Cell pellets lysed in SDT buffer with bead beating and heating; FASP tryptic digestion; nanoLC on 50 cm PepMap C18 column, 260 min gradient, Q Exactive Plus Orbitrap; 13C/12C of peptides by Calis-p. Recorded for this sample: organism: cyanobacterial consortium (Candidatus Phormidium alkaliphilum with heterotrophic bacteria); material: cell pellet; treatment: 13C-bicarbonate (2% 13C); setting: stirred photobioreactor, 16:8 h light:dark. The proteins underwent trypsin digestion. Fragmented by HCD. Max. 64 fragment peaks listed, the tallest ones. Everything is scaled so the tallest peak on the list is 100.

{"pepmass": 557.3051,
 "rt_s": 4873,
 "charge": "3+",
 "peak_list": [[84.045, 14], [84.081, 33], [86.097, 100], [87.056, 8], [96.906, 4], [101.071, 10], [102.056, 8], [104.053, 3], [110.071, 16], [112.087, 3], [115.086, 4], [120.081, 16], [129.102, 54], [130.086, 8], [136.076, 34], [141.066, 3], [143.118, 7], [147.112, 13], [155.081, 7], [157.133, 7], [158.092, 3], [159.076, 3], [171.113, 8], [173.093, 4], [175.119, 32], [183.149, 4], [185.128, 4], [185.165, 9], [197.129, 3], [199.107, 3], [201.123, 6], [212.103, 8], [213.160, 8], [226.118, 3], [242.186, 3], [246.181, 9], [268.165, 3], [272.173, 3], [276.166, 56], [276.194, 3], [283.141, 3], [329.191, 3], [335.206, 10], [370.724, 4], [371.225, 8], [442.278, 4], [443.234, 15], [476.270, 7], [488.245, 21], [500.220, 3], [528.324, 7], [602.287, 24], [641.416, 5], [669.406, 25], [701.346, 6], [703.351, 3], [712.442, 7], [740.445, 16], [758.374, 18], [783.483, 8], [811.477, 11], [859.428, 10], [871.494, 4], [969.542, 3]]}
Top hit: RSQAILAATGVNPDTR
Certainty: 0.99
Runners-up: n/a
PTMs: none | Molecular formula: C69H120N24O24 | Calculated mass: 1668.8907 Da | Mass error: +1.6 ppm | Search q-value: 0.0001 | Neutral mass: 1668.893 Da
Peaks accounted for: 84.045 = imm(Q-17); 86.097 = imm(L/I); 87.056 = imm(N); 101.071 = imm(Q); 112.087 = imm(R-17); 141.066 = internal-TG-18; 155.081 = internal-AT-18; 157.133 = internal-AI-28; 158.092 = y1-17; 159.076 = internal-TG; 173.093 = internal-AT; 175.119 = y1; 185.128 = internal-AI; 212.103 = internal-NP; 276.166 = y2; 335.206 = b6^2; 370.724 = b7^2; 443.234 = b4; 476.270 = b10-18^2; 488.245 = y4; 602.287 = y5; 669.406 = b6; 701.346 = y6; 712.442 = a7; 740.445 = b7; 758.374 = y7; 783.483 = a8; 811.477 = b8; 859.428 = y8; 969.542 = b10